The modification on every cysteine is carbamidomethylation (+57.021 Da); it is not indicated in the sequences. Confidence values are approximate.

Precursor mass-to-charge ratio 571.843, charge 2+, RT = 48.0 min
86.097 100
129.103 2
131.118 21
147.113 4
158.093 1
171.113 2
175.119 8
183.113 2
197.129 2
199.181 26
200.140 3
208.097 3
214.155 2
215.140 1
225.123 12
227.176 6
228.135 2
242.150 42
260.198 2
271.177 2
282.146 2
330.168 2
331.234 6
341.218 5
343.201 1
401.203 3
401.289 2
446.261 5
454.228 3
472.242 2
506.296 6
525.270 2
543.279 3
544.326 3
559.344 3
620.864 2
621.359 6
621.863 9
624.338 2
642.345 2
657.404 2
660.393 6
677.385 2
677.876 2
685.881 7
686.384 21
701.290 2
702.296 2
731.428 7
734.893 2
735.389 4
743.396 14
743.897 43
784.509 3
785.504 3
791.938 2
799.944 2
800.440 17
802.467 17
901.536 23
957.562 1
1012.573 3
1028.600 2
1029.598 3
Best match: IQVAATLDALK
Probability: 0.99
Modified residues: none
Monoisotopic mass: 1141.6707 Da
Intensity explained: 52%
Neutral mass: 1141.671 Da
Peak labels:
- 86.097: immonium L/I
- 129.103: y1-H2O
- 147.113: y1
- 171.113: VA internal
- 197.129: TL-H2O internal
- 200.140: QV-CO internal
- 214.155: a2
- 215.140: TL internal
- 225.123: b2-NH3
- 228.135: QV internal
- 242.150: b2
- 260.198: y2
- 330.168: TLD internal
- 331.234: y3
- 341.218: b3
- 401.203: ATLD internal
- 446.261: y4
- 506.296: y10-H2O(2+)
- 559.344: y5
- 660.393: y6
- 731.428: y7
- 802.467: y8
- 901.536: y9
- 1012.573: y10-NH3
- 1029.598: y10

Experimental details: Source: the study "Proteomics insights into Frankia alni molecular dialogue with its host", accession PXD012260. This one is from Frankia alni ACN14a. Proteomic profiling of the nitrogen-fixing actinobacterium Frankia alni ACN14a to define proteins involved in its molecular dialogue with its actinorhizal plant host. Experimental condition: strain: ACN14a. The proteins underwent trypsin digestion. The experiment used Q Exactive as its mass spectrometer.